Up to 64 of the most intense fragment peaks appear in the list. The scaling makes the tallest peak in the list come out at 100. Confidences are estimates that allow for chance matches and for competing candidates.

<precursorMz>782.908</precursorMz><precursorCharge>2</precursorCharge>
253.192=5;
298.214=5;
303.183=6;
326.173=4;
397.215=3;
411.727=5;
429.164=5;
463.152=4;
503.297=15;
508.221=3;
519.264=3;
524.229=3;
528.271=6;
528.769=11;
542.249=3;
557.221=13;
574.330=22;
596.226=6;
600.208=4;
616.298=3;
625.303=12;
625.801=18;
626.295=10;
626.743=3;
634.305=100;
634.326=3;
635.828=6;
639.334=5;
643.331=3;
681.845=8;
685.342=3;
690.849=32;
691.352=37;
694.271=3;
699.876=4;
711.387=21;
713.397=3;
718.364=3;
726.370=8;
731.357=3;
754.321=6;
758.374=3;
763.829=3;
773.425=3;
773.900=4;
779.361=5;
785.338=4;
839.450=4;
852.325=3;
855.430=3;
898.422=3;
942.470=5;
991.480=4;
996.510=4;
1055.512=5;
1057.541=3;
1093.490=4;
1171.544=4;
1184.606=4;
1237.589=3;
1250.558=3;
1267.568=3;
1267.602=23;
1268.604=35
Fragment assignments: y11^2 at 634.305 | y12^2 isotope at 691.352 | y11 isotope at 1268.604 | y12^2 at 690.849 | y11 at 1267.602 | y5 at 574.330 | y6 at 711.387 | y11-NH3^2 at 625.801 | y4 at 503.297 | int. PDSEQ at 557.221 | y11-H2O^2 at 625.303 | b7 at 726.370 | y12-H2O^2 at 681.845 | y2 at 303.183 | y9^2 at 528.271 | b3 at 298.214 | int. PDSE at 429.164 | y9 at 1055.512 | parent-H2O^2 at 773.900 | y7 at 839.450 | b9 at 991.480 | int. LPD at 326.173 | y9-H2O^2 at 519.264 | y11-NH3 at 1250.558
Rank 1: IALPDSEQHASLQR (confident)
Modifications: none | Chemical formula: C66H109N21O23 | Monoisotopic mass: 1563.8005 Da | Explained intensity: 71% | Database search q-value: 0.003

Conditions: The analysed material came from Adineta vaga. Sample details: material: whole animal soluble protein extract. The protease used was trypsin. Acquisition was done on timsTOF Pro.